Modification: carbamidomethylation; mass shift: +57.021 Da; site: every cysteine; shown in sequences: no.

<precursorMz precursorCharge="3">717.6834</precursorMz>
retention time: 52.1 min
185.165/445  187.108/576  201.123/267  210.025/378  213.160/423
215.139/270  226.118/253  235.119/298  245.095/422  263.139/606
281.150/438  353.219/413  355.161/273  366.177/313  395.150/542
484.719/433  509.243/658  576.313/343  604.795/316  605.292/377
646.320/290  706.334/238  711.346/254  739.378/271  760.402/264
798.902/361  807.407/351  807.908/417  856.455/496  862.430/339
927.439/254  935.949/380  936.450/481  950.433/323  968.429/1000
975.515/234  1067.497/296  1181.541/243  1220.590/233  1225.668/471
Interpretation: CPHPLTFDVNNPLHLDYV
P(correct): 0.99
Elemental formula: C98H143N25O28S
Monoisotopic mass: 2150.0255 Da
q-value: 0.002
Measured neutral mass: 2150.028 Da
Peptide ends: one end was not made by the enzyme
Order not fixed by the main ion series: C1-H3, P4-L5, F7-D8, P12-L13, H14-D16, Y17-V18
Interpreted peaks: {"281.150": "y2", "646.320": "y5", "856.455": "y7", "395.150": "b3", "605.292": "b5", "706.334": "b6", "968.429": "b8", "484.719": "b8 2+", "1067.497": "b9", "1181.541": "b10", "935.949": "b16 2+", "263.139": "y2-H2O", "927.439": "b16-NH3 2+", "366.177": "HLD internal", "576.313": "PLHLD internal", "739.378": "PLHLDY internal", "936.450": "b16 2+ isotope"}

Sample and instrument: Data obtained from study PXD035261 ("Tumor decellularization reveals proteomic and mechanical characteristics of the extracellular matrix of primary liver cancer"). The sample derives from Homo sapiens. Digestion: trypsin. Setup: Orbitrap Fusion Lumos, HCD.